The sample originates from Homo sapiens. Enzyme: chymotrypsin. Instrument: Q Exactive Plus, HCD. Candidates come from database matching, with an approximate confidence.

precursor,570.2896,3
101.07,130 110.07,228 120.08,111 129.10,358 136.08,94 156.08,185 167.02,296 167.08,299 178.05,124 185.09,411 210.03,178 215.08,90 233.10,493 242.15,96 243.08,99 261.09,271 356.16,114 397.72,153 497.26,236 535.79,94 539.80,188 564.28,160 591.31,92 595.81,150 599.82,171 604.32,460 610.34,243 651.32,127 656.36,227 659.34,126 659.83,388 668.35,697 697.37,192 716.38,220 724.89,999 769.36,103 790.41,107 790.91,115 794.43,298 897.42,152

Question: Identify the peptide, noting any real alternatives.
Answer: {"EMLQERQPSLARNH": "99%"}

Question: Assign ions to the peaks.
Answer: imm(Q) (101.07); imm(H) (110.07); y1 (156.08); internal-PS-18 (167.08); internal-PS (185.09); a2 (233.10); internal-LQ (242.15); b2-18 (243.08); b2 (261.09); b3-18 (356.16); y7^2 (397.72); y4 (497.26); y9^2 (539.80); precursor-18^3 (564.28); y10-17^2 (595.81); y10^2 (604.32); y5 (610.34); y11-18^2 (659.34); y11-17^2 (659.83); y11^2 (668.35); y6 (697.37); y12-17^2 (716.38); y12^2 (724.89); b6-18 (769.36); y13^2 (790.41); y13^2 M+1 (790.91); y7 (794.43); b7-18 (897.42)

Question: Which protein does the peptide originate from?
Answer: E3 ubiquitin-protein ligase HECW1 (HECW1, Q76N89), residues 1130 to 1143.

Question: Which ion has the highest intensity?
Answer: The ion y12^2 accounts for m/z 724.89: the last 12 residues (LQERQPSLARNH), charge 2+.